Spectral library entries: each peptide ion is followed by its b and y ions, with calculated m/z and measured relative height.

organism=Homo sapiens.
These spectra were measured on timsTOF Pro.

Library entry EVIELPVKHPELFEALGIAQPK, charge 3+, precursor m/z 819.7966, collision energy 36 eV
244.17 [480] [y2] 372.22 [582] [y3] 471.24 [566] [b4] 556.35 [338] [y5] 584.33 [197] [b5] 613.37 [322] [y6] 692.90 [566] [b12++] 706.89 [858] [y13++] 726.45 [472] [y7] 775.42 [999] [y14++]
797.49 [747] [y8] 830.95 [661] [b14++] 926.53 [425] [y9] 937.53 [802] [y17++] 994.07 [574] [y18++] 1058.59 [755] [y19++] 1073.60 [787] [y10] 1107.61 [967] [b20++] 1115.14 [535] [y20++]

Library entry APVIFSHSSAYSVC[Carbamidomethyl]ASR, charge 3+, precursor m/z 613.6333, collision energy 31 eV
268.17 [725] [b3] 333.19 [241] [y3] 340.16 [348] [y6++] 381.25 [378] [b4] 463.74 [645] [b9++] 493.22 [547] [y4] 528.32 [262] [b5] 544.25 [199] [y10++] 592.29 [728] [y5] 612.77 [523] [y11++]
615.35 [208] [b6] 624.31 [250] [b12++] 656.29 [559] [y12++] 673.84 [526] [b13++] 679.32 [452] [y6] 729.83 [613] [y13++] 752.41 [128] [b7] 786.37 [999] [y14++] 835.90 [324] [y15++] 839.44 [214] [b8]
842.38 [945] [y7] 884.43 [184] [y16++] 913.42 [190] [y8] 926.47 [250] [b9] 997.51 [357] [b10] 1000.45 [193] [y9] 1087.48 [580] [y10] 1160.57 [146] [b11] 1224.54 [27] [y11] 1311.57 [229] [y12]
1346.67 [116] [b13] 1458.64 [146] [y13]

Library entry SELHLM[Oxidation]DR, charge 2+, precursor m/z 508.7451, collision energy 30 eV
437.18 [659] [y3] 467.22 [425] [b4] 550.27 [496] [y4] 687.32 [999] [y5] 800.41 [559] [y6] 842.37 [602] [b7] 929.45 [269] [y7]

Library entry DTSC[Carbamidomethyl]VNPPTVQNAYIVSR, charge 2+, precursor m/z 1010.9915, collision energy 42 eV
361.22 [799] [y3] 474.30 [841] [y4] 563.21 [757] [b5] 677.26 [873] [b6] 822.45 [263] [y7] 950.51 [873] [y8] 1049.57 [116] [y9] 1071.48 [999] [b10] 1150.62 [200] [y10] 1199.54 [442] [b11]
1247.67 [946] [y11] 1344.73 [694] [y12] 1384.62 [494] [b13] 1458.77 [347] [y13]